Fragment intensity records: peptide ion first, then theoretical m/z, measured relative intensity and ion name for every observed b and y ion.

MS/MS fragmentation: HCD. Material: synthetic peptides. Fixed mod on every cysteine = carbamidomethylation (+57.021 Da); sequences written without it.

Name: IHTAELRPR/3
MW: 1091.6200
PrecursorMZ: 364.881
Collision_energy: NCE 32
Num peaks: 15
136.589 1 y2 2+
175.119 16 y1
251.150 22 b2
271.182 57 y4 2+
272.172 17 y2
335.703 3 y5 2+
352.198 2 b3
371.222 17 y6 2+
421.746 100 y7 2+
490.275 19 y8 2+
541.357 4 y4
552.278 1 b5
670.399 3 y5
741.437 5 y6
842.484 4 y7

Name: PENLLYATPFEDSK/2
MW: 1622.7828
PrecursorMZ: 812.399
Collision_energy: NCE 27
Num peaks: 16
147.113 15 y1
227.103 23 b2
234.145 13 y2
341.146 51 b3
454.230 59 b4
478.214 9 y4
567.314 30 b5
722.336 53 y6
801.414 9 b7
823.383 39 y7
894.420 54 y8
902.462 10 b8
1057.484 100 y9
1170.568 44 y10
1283.652 13 y11
1397.695 14 y12

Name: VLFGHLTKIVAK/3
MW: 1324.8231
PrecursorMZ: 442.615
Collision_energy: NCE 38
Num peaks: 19
147.113 78 y1
213.160 32 b2
218.150 100 y2
317.218 42 y3
430.302 18 y4
448.771 2 b8 2+
455.298 26 y8 2+
483.808 20 y9 2+
554.309 2 b5
557.343 12 y10 2+
558.397 8 y5
613.885 2 y11 2+
659.445 25 y6
667.393 2 b6
772.529 23 y7
896.535 5 b8
909.588 2 y8
966.609 4 y9
1009.619 2 b9

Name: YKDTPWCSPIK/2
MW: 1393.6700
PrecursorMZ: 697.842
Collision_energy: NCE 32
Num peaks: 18
147.113 16 y1
260.197 4 y2
292.166 33 b2
357.250 27 y3
407.193 23 b3
444.226 2 y7 2+
444.282 24 y4
508.240 14 b4
604.312 22 y5
616.311 25 y10 2+
790.392 11 y6
887.444 100 y7
951.403 1 b7
988.492 35 y8
1038.435 3 b8
1103.519 85 y9
1231.614 2 y10
1248.572 3 b10

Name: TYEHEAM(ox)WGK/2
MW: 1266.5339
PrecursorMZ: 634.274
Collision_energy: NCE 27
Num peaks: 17
147.113 38 y1
204.134 50 y2
265.118 75 b2
390.214 25 y3
394.161 25 b3
437.697 100 y7 2+
502.219 88 y8 2+
531.220 38 b4
583.750 62 y9 2+
608.286 50 y5
660.262 38 b5
731.299 25 b6
737.329 88 y6
874.388 100 y7
878.335 38 b7
1003.430 88 y8
1064.414 25 b8

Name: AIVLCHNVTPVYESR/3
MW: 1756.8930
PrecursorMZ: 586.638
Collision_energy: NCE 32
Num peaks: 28
175.119 6 y1
185.128 30 b2
262.151 15 y2
284.197 10 b3
375.693 20 y6 2+
391.194 5 y3
397.281 1 b4
404.710 3 b7 2+
426.217 2 y7 2+
454.245 2 b8 2+
475.751 1 y8 2+
504.768 3 b9 2+
554.257 26 y4
601.302 10 y10 2+
653.325 13 y5
681.317 13 y11 2+
694.370 3 b6
737.859 9 y12 2+
750.378 100 y6
787.393 28 y13 2+
808.413 11 b7
851.426 18 y7
907.482 10 b8
950.494 7 y8
1008.530 4 b9
1064.537 12 y9
1201.596 4 y10
1361.627 1 y11

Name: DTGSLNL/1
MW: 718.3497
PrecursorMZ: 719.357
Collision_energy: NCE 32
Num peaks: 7
217.082 63 b2
246.145 56 y2
274.103 23 b3
359.229 12 y3
361.135 100 b4
474.219 29 b5
588.262 8 b6

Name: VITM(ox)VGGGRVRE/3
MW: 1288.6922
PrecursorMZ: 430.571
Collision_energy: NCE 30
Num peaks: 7
148.060 3 y1
213.160 10 b2
365.701 6 y7 2+
415.236 13 y8 2+
488.753 12 y9 2+
539.277 100 y10 2+
595.819 20 y11 2+

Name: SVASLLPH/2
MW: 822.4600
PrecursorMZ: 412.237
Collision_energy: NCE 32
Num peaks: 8
156.077 24 y1
187.108 26 b2
253.130 100 y2
258.145 3 b3
366.214 7 y3
479.298 2 y4
566.330 4 y5
637.367 7 y6

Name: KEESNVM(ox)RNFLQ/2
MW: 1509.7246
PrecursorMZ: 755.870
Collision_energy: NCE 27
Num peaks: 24
147.076 30 y1
258.145 6 b2
260.160 12 y2
387.187 11 b3
407.229 1 y3
474.219 3 b4
552.759 4 b9 2+
588.262 3 b5
626.293 37 b10 2+
627.301 1 y10 2+
677.373 8 y5
682.835 100 b11 2+
687.331 6 b6
824.408 11 y6
834.366 2 b7
923.477 5 y7
990.467 2 b8
1037.520 5 y8
1104.510 3 b9
1124.552 10 y9
1251.579 3 b10
1253.594 13 y10
1364.663 5 b11
1382.637 7 y11

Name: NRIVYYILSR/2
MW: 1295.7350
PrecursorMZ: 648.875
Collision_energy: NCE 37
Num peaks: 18
175.119 89 y1
262.151 15 y2
271.151 43 b2
375.235 17 y3
384.235 7 b3
405.219 4 b6 2+
483.304 13 b4
488.319 21 y4
591.853 9 y9 2+
646.367 48 b5
651.382 42 y5
809.430 89 b6
814.446 88 y6
913.514 100 y7
922.515 66 b7
1026.598 90 y8
1035.599 21 b8
1122.631 13 b9